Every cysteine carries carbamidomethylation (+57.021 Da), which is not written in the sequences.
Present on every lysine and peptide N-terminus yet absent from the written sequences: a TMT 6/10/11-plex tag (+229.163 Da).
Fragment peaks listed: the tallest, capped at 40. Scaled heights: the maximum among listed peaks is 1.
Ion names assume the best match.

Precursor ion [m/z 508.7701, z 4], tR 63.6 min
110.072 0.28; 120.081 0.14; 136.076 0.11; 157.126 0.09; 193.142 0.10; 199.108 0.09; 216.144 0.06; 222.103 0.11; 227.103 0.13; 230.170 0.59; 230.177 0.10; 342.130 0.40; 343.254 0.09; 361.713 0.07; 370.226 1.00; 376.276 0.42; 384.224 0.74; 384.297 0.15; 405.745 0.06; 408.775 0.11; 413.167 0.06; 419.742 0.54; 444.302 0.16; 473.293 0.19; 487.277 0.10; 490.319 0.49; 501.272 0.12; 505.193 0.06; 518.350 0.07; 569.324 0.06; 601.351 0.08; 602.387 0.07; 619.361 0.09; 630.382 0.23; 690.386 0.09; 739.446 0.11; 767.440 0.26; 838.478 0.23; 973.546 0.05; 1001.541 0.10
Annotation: 376.28 (y1), 490.32 (y2), 619.36 (y3), 343.25 (b1), 444.30 (b2), 630.38 (b3), 767.44 (b4), 384.22 (b4²⁺), 838.48 (b5), 419.74 (b5²⁺), 1001.54 (b6), 501.27 (b6²⁺), 473.29 (y2-NH3), 601.35 (y3-H2O), 602.39 (a3), 739.45 (a4), 973.55 (a6), 199.11 (int(PE-CO)), 227.10 (int(PE)), 342.13 (int(PED)), 413.17 (int(PEDA)), 505.19 (int(YPED)), 110.07 (imm. H), 136.08 (imm. Y), 230.17 (intact tag)
Shortlist:
1) LTWHAYPEDAENK	0.99
Bonds covered: 9 of 12
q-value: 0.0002
Taxon: Homo sapiens
Measured neutral mass: 2031.051 Da
Order not fixed by the main ion series: P7-A10

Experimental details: Organism: Homo sapiens. Recorded for this sample: run type: fraction series; material: cells; fraction: 4. The peptides result from digestion with trypsin. Instrument: Q Exactive HF; fragmentation: HCD.